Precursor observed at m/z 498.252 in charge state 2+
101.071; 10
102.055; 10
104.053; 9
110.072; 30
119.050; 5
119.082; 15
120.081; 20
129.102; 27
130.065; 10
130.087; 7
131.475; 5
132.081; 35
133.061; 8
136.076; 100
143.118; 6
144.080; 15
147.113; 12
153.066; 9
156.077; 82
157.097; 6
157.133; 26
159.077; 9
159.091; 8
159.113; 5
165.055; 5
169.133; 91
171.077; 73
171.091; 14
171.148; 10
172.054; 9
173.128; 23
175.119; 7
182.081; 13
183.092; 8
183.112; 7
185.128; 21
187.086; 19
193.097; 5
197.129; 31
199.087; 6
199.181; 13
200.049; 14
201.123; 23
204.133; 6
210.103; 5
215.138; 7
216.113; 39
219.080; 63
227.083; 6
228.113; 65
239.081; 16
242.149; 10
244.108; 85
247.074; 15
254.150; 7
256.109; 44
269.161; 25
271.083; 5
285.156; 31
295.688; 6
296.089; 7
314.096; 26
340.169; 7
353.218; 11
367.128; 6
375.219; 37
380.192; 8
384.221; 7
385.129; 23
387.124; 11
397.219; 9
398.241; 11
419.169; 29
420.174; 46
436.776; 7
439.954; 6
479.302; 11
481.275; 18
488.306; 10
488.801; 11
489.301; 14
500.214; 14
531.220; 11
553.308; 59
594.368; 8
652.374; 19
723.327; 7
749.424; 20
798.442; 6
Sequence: DMPVGVQIH
Posterior probability: 0.99
Also possible: none
Elemental formula: C43H70N12O13S
Intensity explained: 28%
Backbone bonds with an ion: 7 of 8
Specificity: one end was not made by the enzyme
Residues whose order the peaks leave open: D1-M2
Interpreted peaks: immonium Q at 101.071, immonium M at 104.053, immonium H at 110.072, y1 at 156.077, a2 at 219.080, b2 at 247.074, internal PVG at 254.150, y2 at 269.161, internal GVQ at 285.156, internal PVGV at 353.218, y7++ at 375.219, y3-NH3 at 380.192, internal VGVQ at 384.221, y3 at 397.219, internal GVQI at 398.241, internal PVGVQ at 481.275, b5 at 500.214, y5 at 553.308, y6 at 652.374, y7 at 749.424

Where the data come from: The proteins had been digested by trypsin. Recorded with HCD fragmentation (instrument: Q Exactive HF).